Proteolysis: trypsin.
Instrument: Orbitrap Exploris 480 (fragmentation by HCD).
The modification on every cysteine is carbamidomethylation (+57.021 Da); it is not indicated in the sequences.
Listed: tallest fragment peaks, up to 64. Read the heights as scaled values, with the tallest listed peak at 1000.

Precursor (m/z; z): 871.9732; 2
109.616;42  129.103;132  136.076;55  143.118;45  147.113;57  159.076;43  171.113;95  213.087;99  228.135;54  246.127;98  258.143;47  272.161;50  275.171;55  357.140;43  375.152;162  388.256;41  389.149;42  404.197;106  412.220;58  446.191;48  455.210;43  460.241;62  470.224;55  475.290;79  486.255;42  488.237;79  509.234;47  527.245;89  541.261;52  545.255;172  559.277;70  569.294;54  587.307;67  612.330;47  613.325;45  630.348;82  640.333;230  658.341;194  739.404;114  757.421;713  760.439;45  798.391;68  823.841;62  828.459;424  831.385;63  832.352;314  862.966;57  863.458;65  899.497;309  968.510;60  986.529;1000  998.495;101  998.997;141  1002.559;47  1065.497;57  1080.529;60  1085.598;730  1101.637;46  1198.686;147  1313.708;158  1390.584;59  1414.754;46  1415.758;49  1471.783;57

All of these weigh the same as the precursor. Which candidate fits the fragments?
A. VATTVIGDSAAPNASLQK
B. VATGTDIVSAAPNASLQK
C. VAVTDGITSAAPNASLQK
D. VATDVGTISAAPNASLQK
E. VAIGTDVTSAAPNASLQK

Choice B (VATGTDIVSAAPNASLQK).

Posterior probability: 99%
Labelled peaks: y_1-H2O 129.10; a_2 143.12; y_1 147.11; internal TG 159.08; b_2 171.11; y_2-NH3 258.14; b_3 272.16; y_2 275.17; internal TGTD 375.15; y_3 388.26; b_5-H2O 412.22; y_4 475.29; b_6-H2O 527.25; b_6 545.26; a_7 630.35; b_7-H2O 640.33; b_7 658.34; b_8-H2O 739.40; y_8 828.46; parent-H2O(2+) 862.97; parent-NH3(2+) 863.46; y_9 899.50; b_11-H2O 968.51; y_11 1085.60; y_12 1198.69; y_13 1313.71; y_14 1414.75; y_14+i 1415.76; y_15 1471.78